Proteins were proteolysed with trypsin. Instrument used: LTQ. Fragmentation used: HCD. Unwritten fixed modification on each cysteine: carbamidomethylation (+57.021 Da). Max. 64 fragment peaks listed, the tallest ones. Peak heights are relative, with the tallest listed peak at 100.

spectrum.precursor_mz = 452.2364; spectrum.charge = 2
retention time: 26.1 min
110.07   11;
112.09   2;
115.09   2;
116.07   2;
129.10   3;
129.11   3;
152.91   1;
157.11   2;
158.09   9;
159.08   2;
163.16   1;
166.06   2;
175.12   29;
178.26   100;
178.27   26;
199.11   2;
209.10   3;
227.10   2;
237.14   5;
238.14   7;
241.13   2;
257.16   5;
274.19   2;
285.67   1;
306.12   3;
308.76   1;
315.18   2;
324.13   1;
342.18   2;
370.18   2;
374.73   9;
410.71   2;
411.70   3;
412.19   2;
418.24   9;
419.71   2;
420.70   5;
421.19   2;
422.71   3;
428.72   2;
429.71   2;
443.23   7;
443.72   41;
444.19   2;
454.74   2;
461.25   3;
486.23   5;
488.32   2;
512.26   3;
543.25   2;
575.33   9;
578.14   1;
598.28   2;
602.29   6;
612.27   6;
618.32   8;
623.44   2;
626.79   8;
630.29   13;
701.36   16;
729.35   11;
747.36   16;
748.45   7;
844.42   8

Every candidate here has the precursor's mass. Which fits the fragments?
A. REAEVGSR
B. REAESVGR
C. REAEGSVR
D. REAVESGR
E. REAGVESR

C, namely REAEGSVR. Matched ions (b and y): 6 for A, 6 for B, 9 for C, 4 for D and 4 for E.

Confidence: 99%
Interpreted peaks: 175.12 = y1; 274.19 = y2; 418.24 = y4; 618.32 = y6; 747.36 = y7; 486.23 = b4; 543.25 = b5; 630.29 = b6; 729.35 = b7; 157.11 = y1-H2O; 158.09 = y1-NH3; 257.16 = y2-NH3; 612.27 = b6-H2O; 602.29 = a6; 701.36 = a7; 443.23 = p-H2O++; 443.72 = p-NH3++; 112.09 = immonium R-NH3